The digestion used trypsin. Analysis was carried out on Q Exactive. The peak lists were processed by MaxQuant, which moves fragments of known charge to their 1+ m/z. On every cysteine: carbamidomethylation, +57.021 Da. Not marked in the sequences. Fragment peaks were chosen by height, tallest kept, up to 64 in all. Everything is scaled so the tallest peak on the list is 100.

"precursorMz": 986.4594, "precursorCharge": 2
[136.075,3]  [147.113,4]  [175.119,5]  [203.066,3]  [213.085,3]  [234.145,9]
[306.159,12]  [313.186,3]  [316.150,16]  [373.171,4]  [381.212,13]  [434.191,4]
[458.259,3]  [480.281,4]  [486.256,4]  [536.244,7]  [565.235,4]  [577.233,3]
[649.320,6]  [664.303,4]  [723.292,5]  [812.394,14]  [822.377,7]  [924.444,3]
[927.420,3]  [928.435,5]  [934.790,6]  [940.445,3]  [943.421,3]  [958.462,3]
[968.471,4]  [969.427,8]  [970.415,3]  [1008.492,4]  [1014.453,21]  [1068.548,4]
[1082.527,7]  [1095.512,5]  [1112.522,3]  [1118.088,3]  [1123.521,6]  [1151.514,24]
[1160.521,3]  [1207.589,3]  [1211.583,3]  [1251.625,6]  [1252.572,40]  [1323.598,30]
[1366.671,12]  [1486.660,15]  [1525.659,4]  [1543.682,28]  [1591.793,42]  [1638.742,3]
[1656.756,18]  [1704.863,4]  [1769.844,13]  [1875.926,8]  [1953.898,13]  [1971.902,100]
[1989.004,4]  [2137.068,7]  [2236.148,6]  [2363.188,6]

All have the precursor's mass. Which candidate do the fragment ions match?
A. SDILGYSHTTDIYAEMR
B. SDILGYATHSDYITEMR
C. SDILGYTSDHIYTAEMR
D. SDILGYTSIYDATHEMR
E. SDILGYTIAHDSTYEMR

B, i.e. SDILGYATHSDYITEMR. b and y ions that find a matching peak: 11 for A, 18 for B, 11 for C, 11 for D and 11 for E.

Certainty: very strong
Identified fragments: 136.075 (Y immonium), 175.119 (y1), 203.066 (b2), 306.159 (y2), 316.150 (b3), 458.259 (a5), 486.256 (b5), 536.244 (y4), 649.320 (b6), 812.394 (y6), 927.420 (y7), 940.445 (b9-H2O), 958.462 (b9), 1014.453 (y8), 1151.514 (y9), 1160.521 (b11), 1252.572 (y10), 1486.660 (y12), 1525.659 (y13-H2O), 1543.682 (y13), 1638.742 (y14-H2O), 1656.756 (y14), 1769.844 (y15), 1971.902 (precursor)